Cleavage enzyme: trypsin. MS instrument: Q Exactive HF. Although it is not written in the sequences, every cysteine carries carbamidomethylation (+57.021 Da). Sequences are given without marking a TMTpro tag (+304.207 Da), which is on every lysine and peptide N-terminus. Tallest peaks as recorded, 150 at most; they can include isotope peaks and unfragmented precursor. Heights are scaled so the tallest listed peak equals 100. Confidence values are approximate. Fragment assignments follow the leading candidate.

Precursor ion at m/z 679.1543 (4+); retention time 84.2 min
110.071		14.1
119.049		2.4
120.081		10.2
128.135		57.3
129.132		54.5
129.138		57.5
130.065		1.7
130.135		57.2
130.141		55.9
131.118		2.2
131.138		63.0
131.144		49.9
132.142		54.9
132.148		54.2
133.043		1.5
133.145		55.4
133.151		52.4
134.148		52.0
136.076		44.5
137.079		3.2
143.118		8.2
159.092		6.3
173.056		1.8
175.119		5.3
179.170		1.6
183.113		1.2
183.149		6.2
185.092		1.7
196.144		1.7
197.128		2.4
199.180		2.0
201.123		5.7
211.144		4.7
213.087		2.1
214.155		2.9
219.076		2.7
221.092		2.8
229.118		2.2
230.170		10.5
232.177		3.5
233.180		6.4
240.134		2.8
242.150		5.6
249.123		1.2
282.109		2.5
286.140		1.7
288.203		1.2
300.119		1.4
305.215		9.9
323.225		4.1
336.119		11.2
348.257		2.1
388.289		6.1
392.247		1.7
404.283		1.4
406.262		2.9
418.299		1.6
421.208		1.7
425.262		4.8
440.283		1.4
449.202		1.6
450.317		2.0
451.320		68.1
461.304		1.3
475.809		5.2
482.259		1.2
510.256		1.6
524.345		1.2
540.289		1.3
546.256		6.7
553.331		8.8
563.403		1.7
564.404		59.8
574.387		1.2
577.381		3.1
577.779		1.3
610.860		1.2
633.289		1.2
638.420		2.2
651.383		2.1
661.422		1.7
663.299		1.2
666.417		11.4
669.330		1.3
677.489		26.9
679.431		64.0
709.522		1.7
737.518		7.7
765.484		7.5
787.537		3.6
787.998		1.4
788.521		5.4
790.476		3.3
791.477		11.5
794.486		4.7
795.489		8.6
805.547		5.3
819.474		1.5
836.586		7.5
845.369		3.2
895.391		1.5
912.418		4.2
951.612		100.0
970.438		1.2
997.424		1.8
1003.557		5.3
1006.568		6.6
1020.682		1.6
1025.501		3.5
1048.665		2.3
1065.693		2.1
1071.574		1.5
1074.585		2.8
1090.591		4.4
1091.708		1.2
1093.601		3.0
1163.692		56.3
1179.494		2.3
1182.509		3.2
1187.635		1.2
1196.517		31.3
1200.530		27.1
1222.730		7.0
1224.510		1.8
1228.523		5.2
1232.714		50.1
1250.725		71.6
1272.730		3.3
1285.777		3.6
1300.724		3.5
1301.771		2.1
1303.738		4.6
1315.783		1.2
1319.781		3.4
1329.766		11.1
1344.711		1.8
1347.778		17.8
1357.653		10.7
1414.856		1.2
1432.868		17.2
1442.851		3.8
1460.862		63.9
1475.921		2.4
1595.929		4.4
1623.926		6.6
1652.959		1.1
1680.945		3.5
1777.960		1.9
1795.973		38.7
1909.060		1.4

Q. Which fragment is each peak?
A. 451.32 -> y1 +K | 564.40 -> y2 +L | 677.49 -> y3 +L | 805.55 -> y4 +Q | 737.52 -> b1 +K | 836.59 -> b2 +V | 951.61 -> b3 +D | 1048.67 -> b4 +P | 1163.69 -> b5 +D | 1250.73 -> b6 +S | 1347.78 -> b7 +P | 1460.86 -> b8 +L | 1623.93 -> b9 +Y | 1680.95 -> b10 +G | 1795.97 -> b11 +D | 1909.06 -> b12 +L | 787.54 -> y4-H2O | 788.52 -> y4-NH3 | 1232.71 -> b6-H2O | 1329.77 -> b7-H2O | 1442.85 -> b8-H2O | 1777.96 -> b11-H2O | 709.52 -> a1 | 1222.73 -> a6 | 1319.78 -> a7 | 1432.87 -> a8 | 1595.93 -> a9 | 1652.96 -> a10 | 173.06 -> internal GD | 183.15 -> internal PL-CO | 185.09 -> internal SP | 201.12 -> internal DL-CO | 211.14 -> internal PL | 213.09 -> internal DP | 214.16 -> internal LQ-CO | 221.09 -> internal YG | 229.12 -> internal DL | 242.15 -> internal LQ | 282.11 -> internal PDS-H2O | 286.14 -> internal GDL | 300.12 -> internal PDS | 336.12 -> internal YGD | 449.20 -> internal LYGD | 510.26 -> internal PDSPL | 546.26 -> internal PLYGD | 136.08 -> Y immonium | 305.22 -> tag ion | 128.14 -> reporter | 129.13 -> reporter | 129.14 -> reporter | 130.14 -> reporter | 130.14 -> reporter | 131.14 -> reporter | 131.14 -> reporter | 132.14 -> reporter | 132.15 -> reporter | 133.15 -> reporter | 133.15 -> reporter | 134.15 -> reporter | 137.08 -> Y immonium M+1

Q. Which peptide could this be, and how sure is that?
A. KVDPDSPLYGDLQLLK - 99%

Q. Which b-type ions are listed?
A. b1, b2, b3, b4, b5, b6, b7, b8, b9, b10, b11 and b12.

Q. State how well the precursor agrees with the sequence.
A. The error is -0.1 ppm, given a calculated m/z of 679.1544.